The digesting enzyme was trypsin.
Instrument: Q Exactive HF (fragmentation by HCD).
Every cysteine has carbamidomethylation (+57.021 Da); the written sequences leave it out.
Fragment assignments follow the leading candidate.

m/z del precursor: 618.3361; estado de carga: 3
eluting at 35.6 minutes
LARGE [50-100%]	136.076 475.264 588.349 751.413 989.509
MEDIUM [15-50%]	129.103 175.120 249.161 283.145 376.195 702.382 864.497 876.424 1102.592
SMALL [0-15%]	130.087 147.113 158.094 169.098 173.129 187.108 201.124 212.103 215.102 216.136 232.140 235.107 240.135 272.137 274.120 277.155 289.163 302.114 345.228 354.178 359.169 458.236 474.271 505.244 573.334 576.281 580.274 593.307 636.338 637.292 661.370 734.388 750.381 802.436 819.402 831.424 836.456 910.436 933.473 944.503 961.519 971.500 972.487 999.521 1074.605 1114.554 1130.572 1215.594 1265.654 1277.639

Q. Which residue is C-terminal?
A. R (arginine).

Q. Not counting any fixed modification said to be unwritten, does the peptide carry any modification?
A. Yes, list cyclisation to pyroglutamate on the N-terminus.

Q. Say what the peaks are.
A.
| m/z | ion |
|---|---|
| 136.076 | immonium Y |
| 158.094 | y1-NH3+ |
| 169.098 | b3++ |
| 175.120 | y1+ |
| 187.108 | VS internal |
| 240.135 | b2+ |
| 249.161 | IY-CO internal |
| 272.137 | y2-NH3+ |
| 277.155 | IY internal |
| 289.163 | y2+ |
| 354.178 | PGQA internal |
| 359.169 | y3-NH3+ |
| 376.195 | y3+ |
| 458.236 | y4-NH3+ |
| 475.264 | y4+ |
| 505.244 | b5-NH3+ |
| 576.281 | b6-NH3+ |
| 580.274 | PGQAPE internal |
| 588.349 | y5+ |
| 593.307 | b6+ |
| 734.388 | y6-NH3+ |
| 751.413 | y6+ |
| 819.402 | b8+ |
| 864.497 | y7+ |
| 876.424 | b9+ |
| 961.519 | a10+ |
| 971.500 | b10-H2O+ |
| 972.487 | b10-NH3+ |
| 989.509 | b10+ |
| 1074.605 | a11+ |
| 1102.592 | b11+ |
| 1265.654 | b12+ |

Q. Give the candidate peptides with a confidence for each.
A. (-17.03)-QKPGQAPEGLIYLVSNR
Match confidence: 99%
Alternative assignments: nothing close

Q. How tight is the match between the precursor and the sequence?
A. Calculated m/z 618.3354 implies an error of +1.2 ppm.